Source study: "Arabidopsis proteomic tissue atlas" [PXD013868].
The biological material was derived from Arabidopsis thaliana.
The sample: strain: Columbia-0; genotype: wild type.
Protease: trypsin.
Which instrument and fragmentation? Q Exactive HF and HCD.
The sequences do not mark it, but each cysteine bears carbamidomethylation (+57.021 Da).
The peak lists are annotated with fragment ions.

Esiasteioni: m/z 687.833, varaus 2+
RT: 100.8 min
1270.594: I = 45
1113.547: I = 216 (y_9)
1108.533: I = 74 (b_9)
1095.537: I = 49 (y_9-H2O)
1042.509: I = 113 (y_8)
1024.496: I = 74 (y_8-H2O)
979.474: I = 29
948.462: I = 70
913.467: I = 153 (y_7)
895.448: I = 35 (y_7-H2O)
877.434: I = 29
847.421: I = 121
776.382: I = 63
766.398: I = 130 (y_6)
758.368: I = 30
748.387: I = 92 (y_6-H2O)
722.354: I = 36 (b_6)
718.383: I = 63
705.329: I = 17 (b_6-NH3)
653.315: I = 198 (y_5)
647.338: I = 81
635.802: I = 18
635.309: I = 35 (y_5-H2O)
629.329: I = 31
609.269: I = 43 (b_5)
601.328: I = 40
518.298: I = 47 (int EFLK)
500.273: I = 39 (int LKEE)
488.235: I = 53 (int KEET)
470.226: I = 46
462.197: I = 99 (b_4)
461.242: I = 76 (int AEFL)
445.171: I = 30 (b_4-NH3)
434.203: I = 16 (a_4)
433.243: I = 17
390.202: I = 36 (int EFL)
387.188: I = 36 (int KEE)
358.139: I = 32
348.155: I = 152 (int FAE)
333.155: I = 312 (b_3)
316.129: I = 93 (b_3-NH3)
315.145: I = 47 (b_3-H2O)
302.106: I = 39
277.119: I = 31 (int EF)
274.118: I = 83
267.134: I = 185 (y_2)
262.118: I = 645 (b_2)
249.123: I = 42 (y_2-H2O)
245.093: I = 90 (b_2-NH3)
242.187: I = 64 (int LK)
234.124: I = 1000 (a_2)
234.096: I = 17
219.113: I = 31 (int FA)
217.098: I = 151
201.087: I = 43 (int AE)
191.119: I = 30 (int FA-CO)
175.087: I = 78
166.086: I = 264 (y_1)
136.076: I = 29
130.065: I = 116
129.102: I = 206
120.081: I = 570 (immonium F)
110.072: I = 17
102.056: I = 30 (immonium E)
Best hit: NFAEFLKEETF (very high, 99%)
Calculated monoisotopic mass: 1373.6503 Da
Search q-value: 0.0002
Observed mass: 1373.651 Da
Residues whose order the peaks leave open: N1-F2, K7-E9